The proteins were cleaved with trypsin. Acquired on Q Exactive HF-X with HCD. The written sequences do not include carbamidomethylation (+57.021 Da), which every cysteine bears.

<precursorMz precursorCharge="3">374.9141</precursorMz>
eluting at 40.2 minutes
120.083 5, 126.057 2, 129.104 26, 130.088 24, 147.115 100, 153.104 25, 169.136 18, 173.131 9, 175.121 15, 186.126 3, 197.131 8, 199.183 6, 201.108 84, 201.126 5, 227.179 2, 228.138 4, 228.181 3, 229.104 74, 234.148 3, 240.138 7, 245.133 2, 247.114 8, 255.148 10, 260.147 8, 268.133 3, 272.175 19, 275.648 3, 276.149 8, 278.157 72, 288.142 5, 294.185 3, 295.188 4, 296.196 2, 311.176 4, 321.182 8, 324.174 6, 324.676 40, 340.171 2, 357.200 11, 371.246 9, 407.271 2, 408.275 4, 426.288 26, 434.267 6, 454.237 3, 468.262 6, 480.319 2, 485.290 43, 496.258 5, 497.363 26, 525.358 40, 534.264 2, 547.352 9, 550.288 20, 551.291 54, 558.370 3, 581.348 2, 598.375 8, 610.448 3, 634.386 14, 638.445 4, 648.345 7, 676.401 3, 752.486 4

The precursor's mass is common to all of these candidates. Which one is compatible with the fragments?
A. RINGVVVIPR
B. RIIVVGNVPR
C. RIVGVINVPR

The peptide is RIVGVINVPR (C).

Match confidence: 99%
Fragment annotation: 175.121 = y1; 272.175 = y2; 371.246 = y3; 186.126 = y3++; 485.290 = y4; 598.375 = y5; 426.288 = b4; 525.358 = b5; 638.445 = b6; 752.486 = b7; 255.148 = y2-NH3; 468.262 = y4-NH3; 581.348 = y5-NH3; 408.275 = b4-H2O; 497.363 = a5; 610.448 = a6; 311.176 = int. NVP
Apparently also in the isolation window: LSLLSSK/2 at m/z 374.24, with 147.115 = y1; 201.126 = b2; 234.148 = y2; 321.182 = y3; 434.267 = y4; 547.352 = y5; 634.386 = y6